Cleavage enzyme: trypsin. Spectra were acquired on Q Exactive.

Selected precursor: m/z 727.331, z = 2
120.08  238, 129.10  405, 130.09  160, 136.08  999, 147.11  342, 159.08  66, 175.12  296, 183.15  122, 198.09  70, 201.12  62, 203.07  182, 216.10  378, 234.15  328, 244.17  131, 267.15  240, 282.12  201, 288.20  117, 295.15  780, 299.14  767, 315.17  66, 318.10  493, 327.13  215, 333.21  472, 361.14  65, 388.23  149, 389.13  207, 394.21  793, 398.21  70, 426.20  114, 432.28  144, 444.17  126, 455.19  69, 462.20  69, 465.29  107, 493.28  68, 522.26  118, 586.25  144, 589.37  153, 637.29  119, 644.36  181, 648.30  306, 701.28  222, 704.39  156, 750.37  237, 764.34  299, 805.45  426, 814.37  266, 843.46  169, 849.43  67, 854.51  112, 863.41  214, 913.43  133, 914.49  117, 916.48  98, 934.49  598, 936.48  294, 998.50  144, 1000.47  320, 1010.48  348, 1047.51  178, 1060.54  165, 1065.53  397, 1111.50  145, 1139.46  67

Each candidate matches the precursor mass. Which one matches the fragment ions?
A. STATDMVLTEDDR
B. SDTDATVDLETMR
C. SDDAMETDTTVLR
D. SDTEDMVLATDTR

The answer is C.

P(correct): 99%
Identified fragments: y(1) +R at 175.12; y(2) +L at 288.20; y(5) +TTV at 589.37; y(6) +D at 704.39; y(7) +T at 805.45; y(8) +E at 934.49; y(9) +M at 1065.53; b(2) +SD at 203.07; b(3) +D at 318.10; b(4) +A at 389.13; y(7)-H2O(2+) at 394.21; y(8)-H2O at 916.48; y(9)-H2O at 1047.51